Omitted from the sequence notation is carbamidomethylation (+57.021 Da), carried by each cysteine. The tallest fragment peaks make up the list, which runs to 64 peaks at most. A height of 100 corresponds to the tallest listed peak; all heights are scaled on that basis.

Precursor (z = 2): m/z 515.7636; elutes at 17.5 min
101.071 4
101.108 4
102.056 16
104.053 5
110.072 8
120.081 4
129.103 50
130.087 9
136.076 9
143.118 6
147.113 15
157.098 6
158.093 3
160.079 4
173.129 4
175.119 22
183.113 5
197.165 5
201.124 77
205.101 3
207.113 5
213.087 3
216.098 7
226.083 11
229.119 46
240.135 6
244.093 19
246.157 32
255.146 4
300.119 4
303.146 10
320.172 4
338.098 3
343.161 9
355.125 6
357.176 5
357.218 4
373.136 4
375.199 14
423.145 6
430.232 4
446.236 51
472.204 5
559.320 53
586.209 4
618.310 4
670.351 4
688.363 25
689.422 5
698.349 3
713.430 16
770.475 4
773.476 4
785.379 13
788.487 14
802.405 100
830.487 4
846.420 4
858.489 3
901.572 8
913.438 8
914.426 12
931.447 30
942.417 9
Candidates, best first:
- VENELAEAR, 99%
Mods: none; Calculated monoisotopic mass: 1029.5091 Da; Cleavages seen: 8 of 8; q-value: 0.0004; Precursor neutral mass: 1029.513 Da; Residues whose order the peaks leave open: none
Annotation: 102.056 [immonium E]; 158.093 [y1-NH3]; 175.119 [y1]; 201.124 [a2]; 216.098 [int. EN-CO]; 226.083 [int. EN-H2O]; 229.119 [b2]; 244.093 [int. EN]; 246.157 [y2]; 343.161 [b3]; 355.125 [int. ENE-H2O]; 357.176 [int. NEL]; 373.136 [int. ENE]; 375.199 [y3]; 446.236 [y4]; 472.204 [b4]; 559.320 [y5]; 670.351 [y6-H2O]; 688.363 [y6]; 802.405 [y7]; 913.438 [y8-H2O]; 914.426 [y8-NH3]; 931.447 [y8]

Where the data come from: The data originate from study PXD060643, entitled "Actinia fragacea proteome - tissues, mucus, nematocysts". The sample was prepared from Actinia fragacea. Experimental condition: extract: SDT buffer protein extract, trypsin digest. Digestion: trypsin. Precursors were fragmented using HCD; instrument: Q Exactive HF.